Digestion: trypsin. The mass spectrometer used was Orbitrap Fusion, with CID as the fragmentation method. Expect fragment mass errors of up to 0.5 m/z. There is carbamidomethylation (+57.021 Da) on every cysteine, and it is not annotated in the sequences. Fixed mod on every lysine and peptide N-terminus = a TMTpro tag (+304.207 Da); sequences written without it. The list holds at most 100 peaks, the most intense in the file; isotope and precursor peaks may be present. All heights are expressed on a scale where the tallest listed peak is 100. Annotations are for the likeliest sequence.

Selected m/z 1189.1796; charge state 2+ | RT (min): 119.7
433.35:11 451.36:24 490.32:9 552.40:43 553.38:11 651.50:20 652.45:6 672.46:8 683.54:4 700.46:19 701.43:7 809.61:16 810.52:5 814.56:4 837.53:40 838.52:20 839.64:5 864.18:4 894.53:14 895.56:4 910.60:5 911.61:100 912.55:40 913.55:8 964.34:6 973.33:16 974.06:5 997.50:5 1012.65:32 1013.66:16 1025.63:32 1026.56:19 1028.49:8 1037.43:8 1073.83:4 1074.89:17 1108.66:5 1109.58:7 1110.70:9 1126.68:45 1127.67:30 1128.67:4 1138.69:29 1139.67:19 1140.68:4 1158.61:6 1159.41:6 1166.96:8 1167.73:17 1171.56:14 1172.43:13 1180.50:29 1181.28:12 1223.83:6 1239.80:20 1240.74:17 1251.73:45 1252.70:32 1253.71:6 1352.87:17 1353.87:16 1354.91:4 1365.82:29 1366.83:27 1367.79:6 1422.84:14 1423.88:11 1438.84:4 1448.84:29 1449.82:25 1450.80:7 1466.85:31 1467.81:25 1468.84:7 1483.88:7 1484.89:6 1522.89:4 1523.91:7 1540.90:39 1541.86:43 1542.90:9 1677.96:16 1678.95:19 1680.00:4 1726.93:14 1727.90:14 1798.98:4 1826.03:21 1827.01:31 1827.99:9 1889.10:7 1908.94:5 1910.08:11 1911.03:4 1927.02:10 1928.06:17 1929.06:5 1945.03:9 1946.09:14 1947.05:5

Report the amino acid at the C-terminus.
K (lysine).

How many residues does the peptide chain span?
A total of 16 residues.

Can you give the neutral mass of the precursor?
The expression (m/z − 1.00728) × 2 evaluates to 2376.345 Da.

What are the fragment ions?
{"451.36": "y1+", "552.40": "y2+", "651.50": "y3+", "814.56": "y4+", "911.61": "y5+", "1012.65": "y6+", "1126.68": "y7+", "1239.80": "y8+", "1352.87": "y9+", "1483.88": "y10+", "1540.90": "y11+", "1677.96": "y12+", "1945.03": "y15+", "973.33": "y15++", "433.35": "b1+", "490.32": "b2+", "700.46": "b4+", "837.53": "b5+", "894.53": "b6+", "1025.63": "b7+", "1138.69": "b8+", "1251.73": "b9+", "1365.82": "b10+", "1466.85": "b11+", "1726.93": "b13+", "1826.03": "b14+", "1927.02": "b15+", "1108.66": "y7-H2O+", "1109.58": "y7-NH3+", "1522.89": "y11-H2O+", "1523.91": "y11-NH3+", "1928.06": "y15-NH3+", "683.54": "b4-NH3+", "1448.84": "b11-H2O+", "1908.94": "b15-H2O+", "1910.08": "b15-NH3+", "672.46": "a4+", "809.61": "a5+", "997.50": "a7+", "1110.70": "a8+", "1223.83": "a9+", "1438.84": "a11+", "1180.50": "precursor-H2O++", "553.38": "y2+ M+1", "652.45": "y3+ M+1", "701.43": "b4+ M+1", "838.52": "b5+ M+1", "895.56": "b6+ M+1", "912.55": "y5+ M+1", "1013.66": "y6+ M+1", "1026.56": "b7+ M+1", "1127.67": "y7+ M+1", "1139.67": "b8+ M+1", "1240.74": "y8+ M+1", "1252.70": "b9+ M+1", "1353.87": "y9+ M+1", "1366.83": "b10+ M+1", "1467.81": "b11+ M+1", "1484.89": "y10+ M+1", "1541.86": "y11+ M+1", "1678.95": "y12+ M+1", "1727.90": "b13+ M+1", "1911.03": "b15-NH3+ M+1", "1929.06": "y15-NH3+ M+1", "1946.09": "y15+ M+1"}

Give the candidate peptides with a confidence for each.
QGPLHGMLINTPYVTK
Match confidence: very high, 99%

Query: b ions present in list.
b1, b2, b4, b5, b6, b7, b8, b9, b10, b11, b13, b14 and b15.